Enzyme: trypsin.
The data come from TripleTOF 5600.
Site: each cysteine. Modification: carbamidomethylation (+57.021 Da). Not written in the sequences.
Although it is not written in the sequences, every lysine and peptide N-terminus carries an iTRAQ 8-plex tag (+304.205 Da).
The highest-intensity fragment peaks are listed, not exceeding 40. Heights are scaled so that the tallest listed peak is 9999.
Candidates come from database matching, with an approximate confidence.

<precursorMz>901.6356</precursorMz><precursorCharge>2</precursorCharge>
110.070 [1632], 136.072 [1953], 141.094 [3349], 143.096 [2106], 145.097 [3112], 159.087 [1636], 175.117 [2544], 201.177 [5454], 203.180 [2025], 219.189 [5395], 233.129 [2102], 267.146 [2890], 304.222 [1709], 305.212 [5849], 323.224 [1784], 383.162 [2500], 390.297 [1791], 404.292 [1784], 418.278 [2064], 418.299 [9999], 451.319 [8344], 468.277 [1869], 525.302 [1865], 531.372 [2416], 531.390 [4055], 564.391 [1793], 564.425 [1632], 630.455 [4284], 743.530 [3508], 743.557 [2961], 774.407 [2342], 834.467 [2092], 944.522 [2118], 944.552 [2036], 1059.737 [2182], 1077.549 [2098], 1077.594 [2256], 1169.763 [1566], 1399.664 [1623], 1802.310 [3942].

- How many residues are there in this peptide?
  Number of residues: 11.

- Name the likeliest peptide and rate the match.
  IIVLPTLALIK
P(correct): 0.99

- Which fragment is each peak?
    305.21 intact tag
  390.30 a1
  418.30 b1
  451.32 y1
  531.37 b2
  564.39 y2
  630.46 b3
  743.53 b4